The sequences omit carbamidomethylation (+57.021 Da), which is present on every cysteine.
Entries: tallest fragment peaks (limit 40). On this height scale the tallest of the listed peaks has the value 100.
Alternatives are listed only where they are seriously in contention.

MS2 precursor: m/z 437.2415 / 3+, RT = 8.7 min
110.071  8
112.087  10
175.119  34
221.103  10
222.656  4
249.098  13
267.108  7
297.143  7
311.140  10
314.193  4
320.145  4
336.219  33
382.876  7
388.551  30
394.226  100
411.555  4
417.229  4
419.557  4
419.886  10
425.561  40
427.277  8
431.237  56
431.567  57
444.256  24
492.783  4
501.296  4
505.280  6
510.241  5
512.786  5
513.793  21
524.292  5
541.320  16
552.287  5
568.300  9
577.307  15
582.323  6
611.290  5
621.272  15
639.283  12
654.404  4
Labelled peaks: y1 +R = 175.119, y3 2+ +LR = 222.656, y5 2+ +LN = 336.219, y7 2+ +SE = 444.256, y9 3+ +HR = 394.226, b2 +EH = 267.108, b4 +RS = 510.241, b5 +E = 639.283, b5 2+ = 320.145, b9 2+ = 568.300, y2-NH3 = 314.193, y3-NH3 = 427.277, y4-NH3 = 541.320, y5-NH3 = 654.404, y8-NH3 2+ = 513.793, y9-NH3 2+ = 582.323, b2-H2O = 249.098, b5-H2O = 621.272, b5-H2O 2+ = 311.140, a5 = 611.290, precursor-H2O 3+ = 431.237, precursor-NH3 3+ = 431.567, imm H = 110.071, imm R-NH3 = 112.087
Top hit: EHRSELNLRR - 99%
Modified residues: none | Elemental formula: C53H92N22O17 | Calculated monoisotopic mass: 1308.7011 Da | Explained intensity: 74% | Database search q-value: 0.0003 | Taxon: Homo sapiens | Neutral mass: 1308.703 Da

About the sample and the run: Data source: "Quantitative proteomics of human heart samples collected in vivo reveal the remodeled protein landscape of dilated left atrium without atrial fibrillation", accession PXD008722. The sample comes from Homo sapiens. Sample conditions: material: right atrium biopsy; clinical group: mitral valve regurgitation; fraction: 10. Digested with trypsin. Instrument and fragmentation method: Q Exactive, HCD.